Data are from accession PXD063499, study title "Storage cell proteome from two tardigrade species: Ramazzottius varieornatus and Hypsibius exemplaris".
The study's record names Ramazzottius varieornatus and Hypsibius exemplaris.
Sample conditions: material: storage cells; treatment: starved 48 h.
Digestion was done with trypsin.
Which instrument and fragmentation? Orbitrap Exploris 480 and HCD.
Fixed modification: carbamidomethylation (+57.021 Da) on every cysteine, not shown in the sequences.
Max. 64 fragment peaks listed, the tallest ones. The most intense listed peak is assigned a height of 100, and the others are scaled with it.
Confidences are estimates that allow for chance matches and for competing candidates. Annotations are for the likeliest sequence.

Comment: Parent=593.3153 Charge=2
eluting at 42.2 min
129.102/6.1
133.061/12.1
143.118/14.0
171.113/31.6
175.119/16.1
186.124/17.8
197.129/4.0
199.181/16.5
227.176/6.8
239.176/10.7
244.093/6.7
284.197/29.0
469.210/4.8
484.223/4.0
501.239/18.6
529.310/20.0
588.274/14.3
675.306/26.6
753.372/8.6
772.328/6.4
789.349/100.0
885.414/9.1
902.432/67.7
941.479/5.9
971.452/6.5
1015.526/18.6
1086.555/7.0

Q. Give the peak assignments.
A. y1 (175.119), y4 (501.239), y5 (588.274), y6 (675.306), y7 (789.349), y8 (902.432), y9 (1015.526), y10 (1086.555), b2 (171.113), b3 (284.197), y7-NH3 (772.328), y8-NH3 (885.414), a2 (143.118), int(II-CO) (199.181), int(II) (227.176)

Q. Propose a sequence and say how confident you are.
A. VAIINSSPNDR [almost certain, 99%]

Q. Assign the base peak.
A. Peak m/z 789.349 -> y7: the last 7 residues (NSSPNDR), charge 1+.